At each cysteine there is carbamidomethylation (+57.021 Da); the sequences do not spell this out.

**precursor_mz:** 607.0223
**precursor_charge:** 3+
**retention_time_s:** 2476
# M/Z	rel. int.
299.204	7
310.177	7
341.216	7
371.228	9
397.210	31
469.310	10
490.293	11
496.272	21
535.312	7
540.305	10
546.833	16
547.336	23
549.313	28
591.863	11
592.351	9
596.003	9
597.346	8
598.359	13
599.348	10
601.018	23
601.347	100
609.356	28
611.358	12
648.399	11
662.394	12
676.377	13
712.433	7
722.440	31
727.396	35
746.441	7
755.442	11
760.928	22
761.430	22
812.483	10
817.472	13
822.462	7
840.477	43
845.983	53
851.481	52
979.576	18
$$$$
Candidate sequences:
1) KGLGIEELKELIVSYK (confident, 99%)
Elemental formula: C84H143N19O25
Precursor mass error: -2.8 ppm
Bond coverage: 13 of 15
Stretches of unproven order: G4-I5, Y15-K16
Peak labels: 299.204 (b3), 310.177 (y2), 341.216 (internal-GLGI), 371.228 (internal-ELK), 397.210 (y3), 469.310 (b5), 490.293 (y8++), 496.272 (y4), 540.305 (b10-H2O++), 546.833 (y9++), 549.313 (b10++), 597.346 (b11-NH3++), 598.359 (b6), 601.018 (prec-H2O+++), 601.347 (prec-NH3+++), 609.356 (y5), 611.358 (y10++), 662.394 (b12++), 722.440 (y6), 727.396 (b7), 746.441 (b14-H2O++), 755.442 (b14++), 760.928 (y13++), 761.430 (y13++ iso1), 812.483 (a8), 817.472 (y14++), 822.462 (b8-H2O), 840.477 (b8), 845.983 (y15++), 851.481 (y7), 979.576 (y8)

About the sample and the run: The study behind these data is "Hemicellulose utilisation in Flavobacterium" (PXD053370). The sample material stems from Flavobacterium sp. F52. Whole-cell proteomics of Flavobacterium strains grown on xyloglucan versus glucose as sole carbon source to identify the machinery for xyloglucan utilisation. Triplicate cultures were compared by label-free quantification, revealing an induced polysaccharide utilisation locus (XyGUL). Recorded for this sample: strain: DSM2064 (UW101); material: whole cells; medium: minimal A medium with glucose. Proteolytic enzyme: trypsin. The mass spectrometer used for acquisition was Orbitrap Fusion.